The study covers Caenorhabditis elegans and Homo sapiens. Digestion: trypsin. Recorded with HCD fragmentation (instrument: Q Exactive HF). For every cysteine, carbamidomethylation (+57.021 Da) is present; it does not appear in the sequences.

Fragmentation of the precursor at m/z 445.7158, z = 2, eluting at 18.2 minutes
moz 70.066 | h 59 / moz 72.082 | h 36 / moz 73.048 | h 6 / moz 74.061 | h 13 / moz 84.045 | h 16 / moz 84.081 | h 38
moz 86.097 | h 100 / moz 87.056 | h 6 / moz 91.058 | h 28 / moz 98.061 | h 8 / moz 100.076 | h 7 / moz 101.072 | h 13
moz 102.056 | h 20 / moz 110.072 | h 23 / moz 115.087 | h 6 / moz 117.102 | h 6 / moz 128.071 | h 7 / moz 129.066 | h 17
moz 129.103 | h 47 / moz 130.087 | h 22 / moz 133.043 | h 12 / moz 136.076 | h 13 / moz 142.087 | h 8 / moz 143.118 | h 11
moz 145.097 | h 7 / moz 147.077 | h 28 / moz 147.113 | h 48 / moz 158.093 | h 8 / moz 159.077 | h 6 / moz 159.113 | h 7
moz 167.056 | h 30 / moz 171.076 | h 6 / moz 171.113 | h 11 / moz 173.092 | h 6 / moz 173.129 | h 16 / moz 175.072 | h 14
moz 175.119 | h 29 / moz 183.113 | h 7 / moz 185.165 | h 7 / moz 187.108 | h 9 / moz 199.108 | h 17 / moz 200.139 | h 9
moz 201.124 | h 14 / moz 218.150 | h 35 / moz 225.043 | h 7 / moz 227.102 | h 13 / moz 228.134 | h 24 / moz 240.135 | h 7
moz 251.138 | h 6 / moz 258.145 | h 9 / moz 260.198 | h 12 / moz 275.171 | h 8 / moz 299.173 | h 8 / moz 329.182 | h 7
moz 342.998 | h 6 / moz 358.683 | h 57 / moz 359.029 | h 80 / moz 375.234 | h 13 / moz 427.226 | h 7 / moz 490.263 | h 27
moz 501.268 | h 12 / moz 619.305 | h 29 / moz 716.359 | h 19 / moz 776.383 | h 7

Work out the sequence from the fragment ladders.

Converting the precursor at m/z 445.7158 (2+) to neutral mass gives 889.417 Da.

y series, read from the C-terminus, starting from water plus a proton (19.018):
y1 175.119: +156.101 = R
y3 375.234: +200.115 = a gap, perhaps L/I + S, or T + V
y4 490.263: +115.029 = D
y5 619.305: +129.042 = E
y6 716.359: +97.054 = P
Last y ion to MH+: 174.07 = a mass that would fit S + S

Result: <174.07>PED<200.115>R, incomplete where a mass is shown.

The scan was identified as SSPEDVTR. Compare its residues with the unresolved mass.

174.07 Da is SS, whose residues add up to 174.064.
200.115 Da is VT, whose residues add up to 200.116.
Total: 889.414 Da calculated, 889.417 Da from the precursor.

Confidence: confident
Marked peaks:
- 70.066: imm(P)
- 358.683: y6²⁺
- 72.082: imm(V)
- 619.305: y5
- 175.119: y1
- 147.077: a2
- 490.263: y4
- 102.056: imm(E)
- 716.359: y6
- 84.045: imm(E-H2O)
- 175.072: b2
- 74.061: imm(T)
- 375.234: y3
- 158.093: y1-NH3